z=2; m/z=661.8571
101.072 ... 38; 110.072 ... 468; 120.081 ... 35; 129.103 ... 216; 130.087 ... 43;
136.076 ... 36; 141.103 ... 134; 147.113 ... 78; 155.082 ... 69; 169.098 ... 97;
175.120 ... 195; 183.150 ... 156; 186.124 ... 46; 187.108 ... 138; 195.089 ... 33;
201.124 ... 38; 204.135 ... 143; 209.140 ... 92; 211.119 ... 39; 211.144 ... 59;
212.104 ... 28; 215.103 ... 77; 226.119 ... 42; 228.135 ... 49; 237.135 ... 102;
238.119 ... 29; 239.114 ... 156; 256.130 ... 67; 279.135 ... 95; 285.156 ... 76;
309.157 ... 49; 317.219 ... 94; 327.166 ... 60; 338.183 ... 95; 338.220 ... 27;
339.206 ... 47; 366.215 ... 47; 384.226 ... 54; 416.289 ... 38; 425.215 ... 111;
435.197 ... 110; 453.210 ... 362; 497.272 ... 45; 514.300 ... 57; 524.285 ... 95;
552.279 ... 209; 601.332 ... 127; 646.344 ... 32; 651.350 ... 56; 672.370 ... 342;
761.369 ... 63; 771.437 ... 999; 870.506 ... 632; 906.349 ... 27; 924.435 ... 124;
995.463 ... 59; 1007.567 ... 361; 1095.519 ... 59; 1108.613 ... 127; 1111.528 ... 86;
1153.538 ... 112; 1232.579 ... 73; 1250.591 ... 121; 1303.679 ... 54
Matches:
1. DVTHVVASPLER (firm)
Modifications: none
Mass error: +0.5 ppm
Explained intensity: 68%
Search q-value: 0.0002
Precursor neutral mass: 1321.700 Da
Peak identities:
y7: 771.437
y8: 870.506
H immonium: 110.072
b4: 453.210
y9: 1007.567
y6: 672.370
b5: 552.279
y1: 175.120
internal TH: 239.114
internal PL-CO: 183.150
a2: 187.108
y5: 601.332
y10: 1108.613
a4: 425.215
b4-H2O: 435.197
internal HV: 237.135
internal VTH: 338.183
a5: 524.285
internal HV-CO: 209.140
b2: 215.103
internal ASP: 256.130
internal PL: 211.144
y4: 514.300
b6: 651.350
y4-NH3: 497.272
internal TH-CO: 211.119
internal VT: 201.124
internal ASP-H2O: 238.119

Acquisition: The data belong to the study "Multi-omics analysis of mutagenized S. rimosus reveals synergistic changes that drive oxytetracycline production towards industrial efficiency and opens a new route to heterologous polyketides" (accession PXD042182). Biological source: Streptomyces rimosus subsp. rimosus. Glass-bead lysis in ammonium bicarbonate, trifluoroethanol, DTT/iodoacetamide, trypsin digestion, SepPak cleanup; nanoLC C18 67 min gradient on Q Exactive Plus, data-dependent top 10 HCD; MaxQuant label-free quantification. The sample: material: cells. The protein sample was treated with trypsin for digestion. Fragment peaks have been charge-reduced to 1+ wherever their charge could be determined.